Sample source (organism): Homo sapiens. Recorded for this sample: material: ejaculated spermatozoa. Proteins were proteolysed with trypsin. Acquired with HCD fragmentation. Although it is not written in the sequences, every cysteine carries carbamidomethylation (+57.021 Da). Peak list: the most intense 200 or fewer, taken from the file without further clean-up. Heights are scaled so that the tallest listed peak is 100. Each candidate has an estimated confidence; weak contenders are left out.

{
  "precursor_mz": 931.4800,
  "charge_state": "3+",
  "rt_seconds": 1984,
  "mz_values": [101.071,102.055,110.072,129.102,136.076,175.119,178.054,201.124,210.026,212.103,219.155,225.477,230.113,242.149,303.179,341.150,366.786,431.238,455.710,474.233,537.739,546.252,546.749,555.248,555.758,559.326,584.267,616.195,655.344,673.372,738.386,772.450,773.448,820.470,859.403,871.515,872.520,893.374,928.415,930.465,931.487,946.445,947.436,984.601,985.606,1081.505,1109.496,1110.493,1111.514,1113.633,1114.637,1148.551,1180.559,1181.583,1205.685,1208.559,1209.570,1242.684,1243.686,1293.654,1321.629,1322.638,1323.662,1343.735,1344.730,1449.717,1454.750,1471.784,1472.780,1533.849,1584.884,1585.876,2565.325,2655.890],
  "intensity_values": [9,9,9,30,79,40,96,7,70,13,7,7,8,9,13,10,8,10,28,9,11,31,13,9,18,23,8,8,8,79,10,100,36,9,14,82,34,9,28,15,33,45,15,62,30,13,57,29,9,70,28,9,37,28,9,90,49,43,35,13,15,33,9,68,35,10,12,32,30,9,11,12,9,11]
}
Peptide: GRTQGGSQSSYVLQTEELVVNKQQR [very high]
Modifications: none; Chemical formula: C116H194N38O42; Theoretical neutral mass: 2791.4213 Da; Matched intensity: 74%; Bonds covered: 16 of 24; From protein: Semenogelin-2 (SEMG2, Q02383); Organism: Homo sapiens; Neutral mass: 2791.418 Da; Order not shown by the fragments: G1-S9
Identified fragments:
101.07 Imm-Q
102.06 Imm-E
136.08 Imm-Y
175.12 y1
212.10 internal-TQ-H2O
230.11 internal-TQ
242.15 internal-LQ
303.18 y2
431.24 y3
546.25 b11-H2O²⁺
546.75 b11-H2O²⁺ iso1
555.25 b11²⁺
559.33 y4
673.37 y5
772.45 y6
773.45 y6 iso1
859.40 b9
871.52 y7
872.52 y7 iso1
928.42 b10-H2O
931.49 precursor³⁺
946.45 b10
984.60 y8
985.61 y8 iso1
1081.51 a11
1109.50 b11
1110.49 b11 iso1
1113.63 y9
1114.64 y9 iso1
1181.58 b22²⁺
1208.56 b12
1209.57 b12 iso1
1242.68 y10
1243.69 y10 iso1
1293.65 a13
1321.63 b13
1343.74 y11
1344.73 y11 iso1
1449.72 b14
1454.75 y12-NH3
1471.78 y12
1472.78 y12 iso1
1584.88 y13
1585.88 y13 iso1